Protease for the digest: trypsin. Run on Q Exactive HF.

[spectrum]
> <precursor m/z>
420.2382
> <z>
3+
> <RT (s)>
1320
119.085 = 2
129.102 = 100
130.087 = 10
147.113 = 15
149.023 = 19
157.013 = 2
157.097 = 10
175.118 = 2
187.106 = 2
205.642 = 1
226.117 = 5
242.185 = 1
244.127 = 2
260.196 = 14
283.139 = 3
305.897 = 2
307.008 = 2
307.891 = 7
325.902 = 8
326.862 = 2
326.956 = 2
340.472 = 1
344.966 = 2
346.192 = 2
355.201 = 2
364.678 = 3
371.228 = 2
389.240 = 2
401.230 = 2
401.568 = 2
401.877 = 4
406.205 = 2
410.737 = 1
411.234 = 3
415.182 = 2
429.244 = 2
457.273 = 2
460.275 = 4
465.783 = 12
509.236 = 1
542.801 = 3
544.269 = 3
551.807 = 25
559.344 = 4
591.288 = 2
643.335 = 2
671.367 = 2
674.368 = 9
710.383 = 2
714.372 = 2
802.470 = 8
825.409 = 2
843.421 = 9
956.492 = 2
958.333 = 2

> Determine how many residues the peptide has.
Peptide length = 12 residues.

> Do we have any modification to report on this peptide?
No modification to report.

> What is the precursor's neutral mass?
Applying (m/z − 1.00728) × 3 yields 1257.693 Da.

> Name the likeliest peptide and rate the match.
GVGDKKDVAEIK
Reliability: 99%

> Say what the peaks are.
147.113 [y1]; 260.196 [y2]; 389.240 [y3]; 460.275 [y4]; 559.344 [y5]; 674.368 [y6]; 802.470 [y7]; 465.783 [y8++]; 551.807 [y10++]; 401.230 [y11+++]; 157.097 [b2]; 130.087 [y1-NH3]; 242.185 [y2-H2O]; 371.228 [y3-H2O]; 457.273 [y8-NH3++]; 542.801 [y10-H2O++]; 129.102 [a2]; 244.127 [int. DK]; 415.182 [int. DVAE]; 429.244 [int. GDKK]; 401.568 [y11+++ iso1]